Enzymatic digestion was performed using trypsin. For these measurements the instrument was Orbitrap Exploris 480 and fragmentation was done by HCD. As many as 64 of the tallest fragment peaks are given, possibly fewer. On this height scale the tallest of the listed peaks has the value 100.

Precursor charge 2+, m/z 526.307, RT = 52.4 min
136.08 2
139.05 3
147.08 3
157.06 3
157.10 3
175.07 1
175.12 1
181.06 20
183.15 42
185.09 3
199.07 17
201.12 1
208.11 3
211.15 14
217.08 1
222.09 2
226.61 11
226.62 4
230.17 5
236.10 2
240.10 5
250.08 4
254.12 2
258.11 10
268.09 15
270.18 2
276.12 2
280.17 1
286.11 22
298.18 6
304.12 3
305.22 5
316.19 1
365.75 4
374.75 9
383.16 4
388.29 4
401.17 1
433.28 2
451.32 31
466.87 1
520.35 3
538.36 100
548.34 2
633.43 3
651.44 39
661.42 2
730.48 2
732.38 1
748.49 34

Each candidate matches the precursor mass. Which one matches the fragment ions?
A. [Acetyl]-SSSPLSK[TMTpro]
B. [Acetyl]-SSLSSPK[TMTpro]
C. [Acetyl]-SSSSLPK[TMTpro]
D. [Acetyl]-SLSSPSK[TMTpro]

It is A, [Acetyl]-SSSPLSK[TMTpro]. Count the b and y ions that match: 8 for A, 2 for B, 5 for C and 2 for D.

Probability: 99%
Peaks accounted for: 147.08 is int SS-CO; 157.06 is int SS-H2O; 157.10 is int SP-CO; 175.07 is int SS; 183.15 is int PL-CO; 185.09 is int SP; 199.07 is b2-H2O; 201.12 is int LS; 211.15 is int PL; 217.08 is b2; 276.12 is a3; 280.17 is int SPL-H2O; 286.11 is b3-H2O; 298.18 is int SPL; 304.12 is b3; 305.22 is cleaved tag; 365.75 is y4-H2O^2; 374.75 is y4^2; 383.16 is b4-H2O; 401.17 is b4; 451.32 is y1; 520.35 is y2-H2O; 538.36 is y2; 633.43 is y3-H2O; 651.44 is y3; 730.48 is y4-H2O; 748.49 is y4